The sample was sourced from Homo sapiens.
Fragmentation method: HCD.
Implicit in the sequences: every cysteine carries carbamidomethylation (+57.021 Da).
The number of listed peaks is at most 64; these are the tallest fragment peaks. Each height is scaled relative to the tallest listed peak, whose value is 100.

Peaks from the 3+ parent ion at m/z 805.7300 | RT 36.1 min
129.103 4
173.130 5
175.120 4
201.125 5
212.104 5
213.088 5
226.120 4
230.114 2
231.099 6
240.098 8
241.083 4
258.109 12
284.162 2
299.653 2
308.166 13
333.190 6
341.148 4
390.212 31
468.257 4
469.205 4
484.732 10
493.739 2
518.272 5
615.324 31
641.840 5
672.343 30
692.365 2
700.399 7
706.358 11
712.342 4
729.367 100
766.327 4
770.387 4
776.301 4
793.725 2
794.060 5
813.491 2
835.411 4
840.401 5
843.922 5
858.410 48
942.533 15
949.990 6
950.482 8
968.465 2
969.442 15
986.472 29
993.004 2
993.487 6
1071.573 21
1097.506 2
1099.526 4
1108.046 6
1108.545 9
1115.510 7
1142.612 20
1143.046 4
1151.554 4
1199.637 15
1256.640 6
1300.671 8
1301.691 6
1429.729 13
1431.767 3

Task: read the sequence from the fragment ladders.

With m/z 805.7300 and charge 3+, the precursor has a neutral mass of 2414.168 Da.

Take water plus a proton (19.018) as the start and read the y series from the C-terminus:
y1 175.120: +156.102 = R
y3 333.190: +158.070 = tentatively A + S, or G + T, order unknown
y4 390.212: +57.022 = G
y5 518.272: +128.060 = Q
y6 615.324: +97.052 = P
y7 672.343: +57.019 = G
y8 729.367: +57.024 = G
y9 858.410: +129.043 = E
y10 986.472: +128.062 = Q
y11 1115.510: +129.038 = E
Intact peptide (MH+) less the final y ion: 1299.67 = a gap of unknown composition

Reading from the N-terminal end, the b series starts at a proton (1.007):
b2 201.125: +200.118 = tentatively L/I + S, or T + V, order unknown
b(n) 700.399: +499.274 = a gap of unknown composition
b(n) 813.491: +113.092 = L/I
b(n) 942.533: +129.042 = E
b(n) 1071.573: +129.040 = E
b(n) 1142.612: +71.039 = A
b(n) 1199.637: +57.025 = G
b(n) 1300.671: +101.034 = T
b(n) 1429.729: +129.058 = E

Reading, N- to C-terminus: [200.118 Da][499.274 Da]LEEAGTEQEGGPQG[158.070 Da]R (unresolved stretches are given as masses). Any L could be I.

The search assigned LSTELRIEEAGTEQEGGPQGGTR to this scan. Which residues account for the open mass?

200.118: LS, 200.116 by calculation
499.274: TELR, 499.275 by calculation
158.070: GT, 158.069 by calculation
Peptide mass: 2414.167 Da (calculated).

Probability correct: 99%
Peaks accounted for: 175.120 = y1 +R | 333.190 = y3 +GT | 390.212 = y4 +G | 518.272 = y5 +Q | 615.324 = y6 +P | 308.166 = y6(2+) | 672.343 = y7 +G | 729.367 = y8 +G | 858.410 = y9 +E | 986.472 = y10 +Q | 493.739 = y10(2+) | 1115.510 = y11 +E | 993.004 = y19(2+) | 1108.046 = y21(2+) +TE | 1151.554 = y22(2+) +S | 201.125 = b2 +LS | 700.399 = b6 | 813.491 = b7 +I | 942.533 = b8 +E | 1071.573 = b9 +E | 1142.612 = b10 +A | 1199.637 = b11 +G | 1300.671 = b12 +T | 1429.729 = b13 +E | 843.922 = b15(2+) +QE | 299.653 = y6-NH3(2+) | 712.342 = y8-NH3 | 840.401 = y9-H2O | 968.465 = y10-H2O | 969.442 = y10-NH3 | 484.732 = y10-H2O(2+) | 1097.506 = y11-H2O | 1099.526 = y21-NH3(2+) | 1143.046 = y22-NH3(2+) | 284.162 = b3-H2O | 641.840 = b12-H2O(2+) | 706.358 = b13-H2O(2+) | 770.387 = b14-H2O(2+) | 835.411 = b15-NH3(2+) | 173.130 = a2 | 212.104 = GGP internal | 213.088 = TE-H2O internal | 226.120 = PQ internal | 230.114 = AGT internal | 231.099 = TE internal | 240.098 = EQ-H2O internal | 258.109 = EQ internal | 341.148 = EGGP internal | 1108.545 = y21(2+)+i